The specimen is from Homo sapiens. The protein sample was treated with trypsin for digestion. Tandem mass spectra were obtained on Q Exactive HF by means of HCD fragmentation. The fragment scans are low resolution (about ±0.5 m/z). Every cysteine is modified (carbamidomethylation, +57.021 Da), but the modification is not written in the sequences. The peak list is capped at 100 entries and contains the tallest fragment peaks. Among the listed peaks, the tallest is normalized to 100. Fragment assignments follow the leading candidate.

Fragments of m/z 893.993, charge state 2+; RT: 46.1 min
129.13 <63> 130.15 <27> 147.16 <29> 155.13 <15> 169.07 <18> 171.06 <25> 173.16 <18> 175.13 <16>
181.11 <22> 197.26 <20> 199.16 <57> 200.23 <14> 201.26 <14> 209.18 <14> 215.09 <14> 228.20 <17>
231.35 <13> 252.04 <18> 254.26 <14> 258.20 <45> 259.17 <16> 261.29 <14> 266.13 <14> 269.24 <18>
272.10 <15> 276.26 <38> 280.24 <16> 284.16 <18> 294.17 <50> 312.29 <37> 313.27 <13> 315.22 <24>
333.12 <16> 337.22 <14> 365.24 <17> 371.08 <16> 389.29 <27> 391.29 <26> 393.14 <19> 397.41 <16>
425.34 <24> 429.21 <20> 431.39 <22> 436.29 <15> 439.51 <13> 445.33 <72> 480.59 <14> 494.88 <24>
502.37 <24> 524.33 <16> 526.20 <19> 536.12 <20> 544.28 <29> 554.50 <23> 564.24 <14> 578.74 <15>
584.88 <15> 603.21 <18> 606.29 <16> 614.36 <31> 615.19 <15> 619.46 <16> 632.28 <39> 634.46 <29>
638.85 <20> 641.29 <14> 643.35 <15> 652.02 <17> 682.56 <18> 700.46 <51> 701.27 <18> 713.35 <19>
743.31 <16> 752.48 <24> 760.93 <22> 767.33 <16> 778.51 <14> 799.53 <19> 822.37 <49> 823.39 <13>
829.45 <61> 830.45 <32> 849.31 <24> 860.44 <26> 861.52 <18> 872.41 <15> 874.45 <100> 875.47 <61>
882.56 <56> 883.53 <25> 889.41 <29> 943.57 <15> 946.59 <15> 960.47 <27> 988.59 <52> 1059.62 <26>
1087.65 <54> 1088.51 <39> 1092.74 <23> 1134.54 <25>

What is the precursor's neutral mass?
1785.971 Da, i.e. (m/z − 1.00728) × 2.

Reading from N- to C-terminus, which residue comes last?
Lysine, i.e. K.

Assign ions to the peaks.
{"147.16": "y1 +K", "389.29": "y3 +LE", "502.37": "y4 +I", "700.46": "y6 +PT", "799.53": "y7 +V", "1092.74": "y10 +GHV", "333.12": "b3 +KFG", "752.48": "b7", "889.41": "b8 +H", "445.33": "b8²⁺", "988.59": "b9 +V", "1087.65": "b10 +V", "129.13": "y1-H2O", "258.20": "b2-H2O", "315.22": "b3-H2O", "606.29": "b5-H2O", "276.26": "y2 or b2", "701.27": "y6+i", "1088.51": "b10+i"}

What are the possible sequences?
KFGQYAGHVVPTILEK 0.99

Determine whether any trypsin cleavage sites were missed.
Yes; the enzyme missed 1, after K1.